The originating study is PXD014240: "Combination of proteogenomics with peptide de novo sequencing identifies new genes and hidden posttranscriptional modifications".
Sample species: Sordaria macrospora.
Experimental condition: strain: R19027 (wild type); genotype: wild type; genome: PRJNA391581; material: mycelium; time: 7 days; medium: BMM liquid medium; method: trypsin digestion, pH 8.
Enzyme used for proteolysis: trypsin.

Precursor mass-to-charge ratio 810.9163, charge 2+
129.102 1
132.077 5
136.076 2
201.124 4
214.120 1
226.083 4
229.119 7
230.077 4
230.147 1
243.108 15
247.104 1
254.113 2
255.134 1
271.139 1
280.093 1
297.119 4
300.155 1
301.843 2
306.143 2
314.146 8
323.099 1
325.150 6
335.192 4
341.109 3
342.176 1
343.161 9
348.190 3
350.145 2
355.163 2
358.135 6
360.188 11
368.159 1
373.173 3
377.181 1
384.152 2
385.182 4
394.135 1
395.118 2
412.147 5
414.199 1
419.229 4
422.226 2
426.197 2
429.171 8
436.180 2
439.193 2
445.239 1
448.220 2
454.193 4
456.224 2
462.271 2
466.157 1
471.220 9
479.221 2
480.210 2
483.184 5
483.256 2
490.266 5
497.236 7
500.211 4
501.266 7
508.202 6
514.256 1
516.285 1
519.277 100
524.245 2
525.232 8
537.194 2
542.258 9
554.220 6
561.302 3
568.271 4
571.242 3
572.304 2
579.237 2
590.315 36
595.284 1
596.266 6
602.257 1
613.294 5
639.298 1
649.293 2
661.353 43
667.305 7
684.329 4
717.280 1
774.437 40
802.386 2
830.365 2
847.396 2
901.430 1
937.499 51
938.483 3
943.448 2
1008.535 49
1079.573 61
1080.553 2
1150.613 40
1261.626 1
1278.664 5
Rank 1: LDNQAAAYIAAPSSTK
Est. probability: 99%
Other candidates: none close
Molecular formula: C70H113N19O25
Calculated mass: 1619.8155 Da
Precursor mass error: +1.6 ppm
Source protein: Arginase (SMACR_03556, A0A8S9A3X1)
Stretches of unproven order: L1-D2, S14-K16
Interpreted peaks: 335.19: y3, 422.23: y4, 519.28: y5, 590.32: y6, 661.35: y7, 774.44: y8, 937.50: y9, 1008.54: y10, 1079.57: y11, 1150.61: y12, 1278.66: y13, 229.12: b2, 343.16: b3, 471.22: b4, 542.26: b5, 613.29: b6, 684.33: b7, 847.40: b8, 129.10: y1-H2O, 230.15: y2-H2O, 501.27: y5-H2O, 572.30: y6-H2O, 325.15: b3-H2O, 454.19: b4-NH3, 524.25: b5-H2O, 525.23: b5-NH3, 595.28: b6-H2O, 596.27: b6-NH3, 667.31: b7-NH3, 830.37: b8-NH3, 943.45: b9-NH3, 201.12: a2, 214.12: int. AAA, 230.08: int. DN, 243.11: int. NQ, 271.14: int. QAA, 306.14: int. AAY, 314.15: int. NQA, 342.18: int. QAAA, 348.19: int. AYI, 358.14: int. DNQ, 373.17: int. PSST, 377.18: int. AAAY, 385.18: int. NQAA, 419.23: int. AAYI, 429.17: int. DNQA, 136.08: imm(Y)